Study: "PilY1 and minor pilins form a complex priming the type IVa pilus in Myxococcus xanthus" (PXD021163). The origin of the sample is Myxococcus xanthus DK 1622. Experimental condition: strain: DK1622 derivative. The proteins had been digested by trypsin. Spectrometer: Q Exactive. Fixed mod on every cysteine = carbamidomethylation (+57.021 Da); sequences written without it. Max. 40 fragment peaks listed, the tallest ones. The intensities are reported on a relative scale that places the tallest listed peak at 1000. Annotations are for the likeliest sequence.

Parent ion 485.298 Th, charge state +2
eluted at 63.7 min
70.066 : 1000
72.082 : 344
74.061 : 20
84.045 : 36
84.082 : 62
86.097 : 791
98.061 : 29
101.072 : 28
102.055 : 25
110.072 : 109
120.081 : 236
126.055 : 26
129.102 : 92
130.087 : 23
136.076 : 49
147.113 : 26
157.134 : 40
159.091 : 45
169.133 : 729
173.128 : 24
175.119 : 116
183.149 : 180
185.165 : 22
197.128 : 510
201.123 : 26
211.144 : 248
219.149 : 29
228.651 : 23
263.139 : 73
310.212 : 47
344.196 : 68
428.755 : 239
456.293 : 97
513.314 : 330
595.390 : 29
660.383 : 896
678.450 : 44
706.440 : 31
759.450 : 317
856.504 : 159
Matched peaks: y1+ 175.119; y4+ 456.293; y4++ 228.651; y5+ 513.314; y6+ 660.383; y7+ 759.450; y8+ 856.504; y8++ 428.755; b2+ 211.144; b3+ 310.212; a2+ 183.149; internal PV-CO 169.133; internal PV 197.128; internal PVF 344.196; immonium P 70.066; immonium V 72.082; immonium L/I 86.097; immonium F 120.081
Candidates: {"IPVFGPALR": 0.99}
Mods: none | Chemical formula: C47H76N12O10 | Calculated monoisotopic mass: 968.5807 Da | Matched intensity: 88% | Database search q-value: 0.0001 | Observed mass: 968.581 Da | Residues the ladder does not order: P6-L8